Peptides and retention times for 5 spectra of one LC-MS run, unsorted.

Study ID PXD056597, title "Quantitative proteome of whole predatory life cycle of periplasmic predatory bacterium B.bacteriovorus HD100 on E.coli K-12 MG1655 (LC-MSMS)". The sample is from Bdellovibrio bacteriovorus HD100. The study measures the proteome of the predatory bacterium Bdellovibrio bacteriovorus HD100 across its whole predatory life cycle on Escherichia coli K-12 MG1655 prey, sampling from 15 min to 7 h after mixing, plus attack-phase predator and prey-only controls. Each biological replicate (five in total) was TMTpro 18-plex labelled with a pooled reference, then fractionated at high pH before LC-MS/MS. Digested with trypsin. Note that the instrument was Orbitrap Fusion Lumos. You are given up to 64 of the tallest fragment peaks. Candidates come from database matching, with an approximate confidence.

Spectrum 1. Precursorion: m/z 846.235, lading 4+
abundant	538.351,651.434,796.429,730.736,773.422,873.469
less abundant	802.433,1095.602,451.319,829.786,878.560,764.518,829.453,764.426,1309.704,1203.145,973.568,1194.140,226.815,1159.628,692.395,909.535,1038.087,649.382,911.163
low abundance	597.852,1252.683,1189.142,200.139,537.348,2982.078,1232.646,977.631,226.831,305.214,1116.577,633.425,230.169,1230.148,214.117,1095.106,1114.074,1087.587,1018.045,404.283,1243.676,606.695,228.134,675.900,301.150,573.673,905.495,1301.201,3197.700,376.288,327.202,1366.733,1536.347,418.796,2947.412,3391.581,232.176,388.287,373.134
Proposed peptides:
1. (+304.21)-VK(+304.21)NEDRLPASVQEDQSVNILSK(+304.21) - 0.99
Fragment annotation: 451.32 (y1) | 538.35 (y2) | 651.43 (y3) | 764.52 (y4) | 878.56 (y5) | 977.63 (y6) | 404.28 (b1) | 418.80 (b2²⁺) | 597.85 (b5²⁺) | 675.90 (b6²⁺) | 573.67 (b10³⁺) | 909.54 (b11²⁺) | 606.70 (b11³⁺) | 973.57 (b12²⁺) | 649.38 (b12³⁺) | 1038.09 (b13²⁺) | 692.40 (b13³⁺) | 1095.60 (b14²⁺) | 730.74 (b14³⁺) | 1159.63 (b15²⁺) | 773.42 (b15³⁺) | 1203.15 (b16²⁺) | 802.43 (b16³⁺) | 1252.68 (b17²⁺) | 1309.70 (b18²⁺) | 873.47 (b18³⁺) | 911.16 (b19³⁺) | 633.43 (y3-H2O) | 1194.14 (b16-H2O²⁺) | 1243.68 (b17-H2O²⁺) | 376.29 (a1) | 200.14 (int. VQ-CO) | 214.12 (int. VN) | 228.13 (int. VQ) | 301.15 (int. SVN) | 327.20 (int. VNI) | 373.13 (int. QED) | 305.21 (whole tag)
tR = 65.0 min

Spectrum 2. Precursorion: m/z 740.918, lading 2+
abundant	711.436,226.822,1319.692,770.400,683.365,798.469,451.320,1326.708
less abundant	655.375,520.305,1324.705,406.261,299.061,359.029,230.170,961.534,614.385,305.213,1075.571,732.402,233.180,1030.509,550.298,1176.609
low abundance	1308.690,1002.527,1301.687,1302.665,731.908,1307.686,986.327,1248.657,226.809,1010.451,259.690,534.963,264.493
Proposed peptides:
1. (+304.21)-TNYSPYK(+304.21) - 0.99
Fragment annotation: 451.32 (y1) | 614.39 (y2) | 711.44 (y3) | 798.47 (y4) | 961.53 (y5) | 1075.57 (y6) | 406.26 (b1) | 520.31 (b2) | 683.37 (b3) | 770.40 (b4) | 1030.51 (b6) | 655.38 (a3) | 1002.53 (a6) | 731.91 (precursor-H2O²⁺) | 732.40 (precursor-NH3²⁺) | 305.21 (whole tag)
tR = 48.2 min

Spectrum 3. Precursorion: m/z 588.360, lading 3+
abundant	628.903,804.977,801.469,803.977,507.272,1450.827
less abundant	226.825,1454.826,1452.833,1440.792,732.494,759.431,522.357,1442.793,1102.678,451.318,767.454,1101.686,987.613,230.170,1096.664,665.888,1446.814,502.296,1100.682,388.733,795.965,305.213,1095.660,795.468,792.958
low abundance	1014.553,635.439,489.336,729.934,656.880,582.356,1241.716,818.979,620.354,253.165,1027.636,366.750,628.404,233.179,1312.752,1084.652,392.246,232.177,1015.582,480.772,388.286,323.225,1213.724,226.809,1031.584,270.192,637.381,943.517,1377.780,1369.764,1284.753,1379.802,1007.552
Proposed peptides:
1. (+304.21)-SDLRPSAPLAK(+304.21) - 0.99
Fragment annotation: 451.32 (y1) | 522.36 (y2) | 635.44 (y3) | 732.49 (y4) | 366.75 (y4²⁺) | 987.61 (y7) | 628.90 (y9²⁺) | 392.25 (b1) | 507.27 (b2) | 620.35 (b3) | 388.73 (b4²⁺) | 480.77 (b6²⁺) | 1031.58 (b7) | 1241.72 (b9) | 1312.75 (b10) | 656.88 (b10²⁺) | 759.43 (b4-NH3) | 943.52 (b6-NH3) | 1014.55 (b7-NH3) | 1213.72 (a9) | 1284.75 (a10) | 582.36 (precursor-H2O³⁺) | 305.21 (whole tag)
tR = 52.4 min

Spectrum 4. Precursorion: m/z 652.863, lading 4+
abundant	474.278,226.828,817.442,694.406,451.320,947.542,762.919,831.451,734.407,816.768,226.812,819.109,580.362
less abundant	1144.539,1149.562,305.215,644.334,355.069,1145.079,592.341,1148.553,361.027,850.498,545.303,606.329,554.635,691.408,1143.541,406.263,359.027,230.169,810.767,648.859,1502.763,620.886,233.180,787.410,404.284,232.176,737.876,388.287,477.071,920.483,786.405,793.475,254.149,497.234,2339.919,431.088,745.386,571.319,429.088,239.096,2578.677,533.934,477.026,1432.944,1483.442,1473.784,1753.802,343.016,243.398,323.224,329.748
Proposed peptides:
1. (+304.21)-TWVGGDK(+304.21)DGHPGVNEK(+304.21) - 0.99
Fragment annotation: 451.32 (y1) | 580.36 (y2) | 694.41 (y3) | 793.48 (y4) | 850.50 (y5) | 947.54 (y6) | 474.28 (y6²⁺) | 571.32 (y8²⁺) | 406.26 (b1) | 592.34 (b2) | 691.41 (b3) | 920.48 (b6) | 734.41 (b8²⁺) | 762.92 (b9²⁺) | 831.45 (b10²⁺) | 554.64 (b10³⁺) | 254.15 (int. PGV) | 497.23 (int. PGVNE) | 305.22 (whole tag)
tR = 50.6 min

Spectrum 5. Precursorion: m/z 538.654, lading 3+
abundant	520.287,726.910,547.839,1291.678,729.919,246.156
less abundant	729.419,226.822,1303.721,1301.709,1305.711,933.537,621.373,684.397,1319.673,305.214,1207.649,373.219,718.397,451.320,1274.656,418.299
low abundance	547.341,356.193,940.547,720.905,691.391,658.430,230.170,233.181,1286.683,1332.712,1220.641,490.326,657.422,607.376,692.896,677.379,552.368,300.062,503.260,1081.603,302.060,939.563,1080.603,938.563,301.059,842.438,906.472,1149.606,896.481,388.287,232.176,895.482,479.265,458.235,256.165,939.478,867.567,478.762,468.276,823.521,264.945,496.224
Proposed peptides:
1. (+304.21)-LEK(+304.21)DFPTR - 0.95
Fragment annotation: 373.22 (y3) | 520.29 (y4) | 418.30 (b1) | 547.34 (b2) | 490.33 (b3²⁺) | 547.84 (b4²⁺) | 621.37 (b5²⁺) | 356.19 (y3-NH3) | 503.26 (y4-NH3) | 677.38 (int. EK(+304.21)D) | 305.21 (whole tag)
tR = 55.0 min